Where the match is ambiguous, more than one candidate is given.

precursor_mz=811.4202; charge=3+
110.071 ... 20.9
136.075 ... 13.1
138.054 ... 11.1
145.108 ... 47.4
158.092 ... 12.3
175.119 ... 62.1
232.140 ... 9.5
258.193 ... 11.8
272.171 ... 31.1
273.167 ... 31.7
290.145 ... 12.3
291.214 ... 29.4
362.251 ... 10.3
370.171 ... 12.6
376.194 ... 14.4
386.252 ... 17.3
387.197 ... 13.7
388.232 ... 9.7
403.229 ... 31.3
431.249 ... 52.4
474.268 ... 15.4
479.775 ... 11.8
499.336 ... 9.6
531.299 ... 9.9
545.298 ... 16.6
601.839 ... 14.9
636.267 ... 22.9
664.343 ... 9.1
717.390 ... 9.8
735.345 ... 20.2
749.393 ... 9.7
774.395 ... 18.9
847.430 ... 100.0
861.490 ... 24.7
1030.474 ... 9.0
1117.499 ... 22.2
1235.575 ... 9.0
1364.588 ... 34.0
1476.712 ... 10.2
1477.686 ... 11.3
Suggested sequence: [iTRAQ4plex]-TLDK[iTRAQ4plex]DPMLLSGTHVMEGSGR [firm, 99%]
PTMs: an iTRAQ 4-plex tag on the N-terminus and an iTRAQ 4-plex tag on K4
Elemental formula: C97[13C]6H174N28[15N]2O33S2
Backbone bonds with an ion: 11 of 19
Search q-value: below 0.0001
Protein: Plasma membrane calcium-transporting ATPase 4 (Atp2b4, Q6Q477)
Location: 249-268
Measured neutral mass: 2431.239 Da
Residues the ladder does not order: T1-D3, K4-D5, G11-H13, V14-E16, G17-S18
Annotation:
175.119 y1
431.249 b5++
145.108 tag ion
861.490 b5
1117.499 y11
110.071 Imm-H
735.345 y7
545.298 b7++
474.268 b3
601.839 b8++
376.194 y4
158.092 y1-NH3
479.775 b6++
232.140 y2
1030.474 y10

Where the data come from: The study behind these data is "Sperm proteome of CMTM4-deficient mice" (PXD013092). The sample was prepared from Mus musculus. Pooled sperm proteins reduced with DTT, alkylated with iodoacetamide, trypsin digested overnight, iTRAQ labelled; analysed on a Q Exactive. Conditions of this sample: material: sperm; itraq mix: Cmtm4 knockout and wild type. Digestion was done with trypsin. Data were collected on Q Exactive.